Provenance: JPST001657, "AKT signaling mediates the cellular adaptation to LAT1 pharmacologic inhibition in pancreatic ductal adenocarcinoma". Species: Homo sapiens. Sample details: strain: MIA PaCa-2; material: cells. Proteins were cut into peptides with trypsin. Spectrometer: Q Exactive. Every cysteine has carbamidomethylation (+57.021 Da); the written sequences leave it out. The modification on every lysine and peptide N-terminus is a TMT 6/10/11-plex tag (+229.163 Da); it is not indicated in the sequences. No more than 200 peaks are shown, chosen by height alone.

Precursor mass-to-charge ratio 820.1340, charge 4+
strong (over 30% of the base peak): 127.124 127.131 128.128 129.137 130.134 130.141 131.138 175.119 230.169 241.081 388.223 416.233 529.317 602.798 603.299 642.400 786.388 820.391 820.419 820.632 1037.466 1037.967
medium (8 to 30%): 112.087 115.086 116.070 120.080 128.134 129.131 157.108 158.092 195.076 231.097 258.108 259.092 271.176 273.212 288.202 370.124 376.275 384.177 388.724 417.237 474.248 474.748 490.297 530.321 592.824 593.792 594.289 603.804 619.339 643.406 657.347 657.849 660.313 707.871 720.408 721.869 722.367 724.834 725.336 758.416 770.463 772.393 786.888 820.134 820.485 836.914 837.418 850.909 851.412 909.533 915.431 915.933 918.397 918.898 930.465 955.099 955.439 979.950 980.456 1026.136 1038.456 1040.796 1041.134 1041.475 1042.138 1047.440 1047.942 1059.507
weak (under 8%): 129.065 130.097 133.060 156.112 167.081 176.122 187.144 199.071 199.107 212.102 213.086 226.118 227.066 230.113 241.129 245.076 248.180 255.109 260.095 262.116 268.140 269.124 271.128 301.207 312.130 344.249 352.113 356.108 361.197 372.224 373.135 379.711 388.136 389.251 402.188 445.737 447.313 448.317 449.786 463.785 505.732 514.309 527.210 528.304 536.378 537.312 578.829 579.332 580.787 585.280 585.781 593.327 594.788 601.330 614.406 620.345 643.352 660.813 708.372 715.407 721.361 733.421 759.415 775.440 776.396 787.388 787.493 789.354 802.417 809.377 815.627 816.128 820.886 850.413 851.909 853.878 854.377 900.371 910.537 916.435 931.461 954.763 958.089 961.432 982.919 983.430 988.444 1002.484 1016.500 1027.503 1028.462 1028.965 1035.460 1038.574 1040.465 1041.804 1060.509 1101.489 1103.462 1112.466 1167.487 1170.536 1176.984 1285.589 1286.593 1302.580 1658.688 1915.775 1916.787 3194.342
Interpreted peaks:
112.087: immonium R-NH3
127.124: reporter ion
127.131: reporter ion
128.128: reporter ion
128.134: reporter ion
129.131: reporter ion
129.137: reporter ion
130.134: reporter ion
130.141: reporter ion
131.138: reporter ion
157.108: y1-H2O+
158.092: y1-NH3+
175.119: y1+
176.122: y1+ 13C
213.086: internal ET-H2O
227.066: internal ED-H2O
230.113: internal QE-CO
230.169: cleaved tag
231.097: internal ET
241.081: internal EE-H2O
245.076: internal ED
258.108: internal QE
259.092: internal EE
260.095: internal EE 13C
271.176: y2-NH3+
273.212: a1+
288.202: y2+
301.207: b1+
370.124: internal EEE-H2O
372.224: y3-NH3+
373.135: internal EDQ
379.711: y6-NH3++
388.136: internal EEE
388.223: y6++
388.724: y6++ 13C
389.251: y3+
416.233: b2+
417.237: b2+ 13C
445.737: y7++
463.785: b6++
474.248: y8++
474.748: y8++ 13C
490.297: y4+
528.304: b7++
529.317: b3+
530.321: b3+ 13C
592.824: b8++
593.327: b8++ 13C
593.792: y10-H2O++
594.289: y10-H2O++ 13C
594.788: y10-H2O++ 13C2
601.330: y5-H2O+
602.798: y10++
603.299: y10++ 13C
603.804: y10++ 13C2
614.406: a4+
619.339: y5+
620.345: y5+ 13C
642.400: b4+
643.406: b4+ 13C
657.347: b9++
657.849: b9++ 13C
660.313: y11++
660.813: y11++ 13C
721.869: b10++
722.367: b10++ 13C
724.834: y12++
725.336: y12++ 13C
758.416: y6-NH3+
759.415: y6-NH3+ 13C
770.463: b5+
775.440: y6+
786.388: b11++
786.888: b11++ 13C
787.388: b11++ 13C2
789.354: y13++
815.627: p-H2O++++
820.134: p++++
820.391: p++++ 13C
850.909: b12++
851.412: b12++ 13C
851.909: b12++ 13C2
853.878: y14++
854.377: y14++ 13C
909.533: b6-NH3+
910.537: b6-NH3+ 13C
915.431: b13++
915.933: b13++ 13C
916.435: b13++ 13C2
918.397: y15++
918.898: y15++ 13C
930.465: y8-NH3+
931.461: y8-NH3+ 13C
954.763: y23+++
955.099: y23+++ 13C
955.439: y23+++ 13C2
979.950: b14++
980.456: b14++ 13C
982.919: y16++
1028.462: b15-H2O++
1028.965: b15-H2O++ 13C
1037.466: b15++
1037.967: b15++ 13C
1038.574: b7-NH3+
1047.440: y17++
1047.942: y17++ 13C
1059.507: y9-NH3+
1060.509: y9-NH3+ 13C
1101.489: b16++
1302.580: y11-NH3+
Sequence: ADLLQREEEEEEEEDQEGDRETTIR - near certain, 99%
Elemental formula: C129[13C]4H214N37[15N]O58 | Theoretical neutral mass: 3276.5069 Da | Precursor error: +0.0 ppm | Explained intensity: 74% | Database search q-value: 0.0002 | Source protein: Periodic tryptophan protein 2 homolog (PWP2, Q15269) | Position in protein: 234-258 | Organism: Homo sapiens | Observed mass: 3276.507 Da | Residues whose order the peaks leave open: none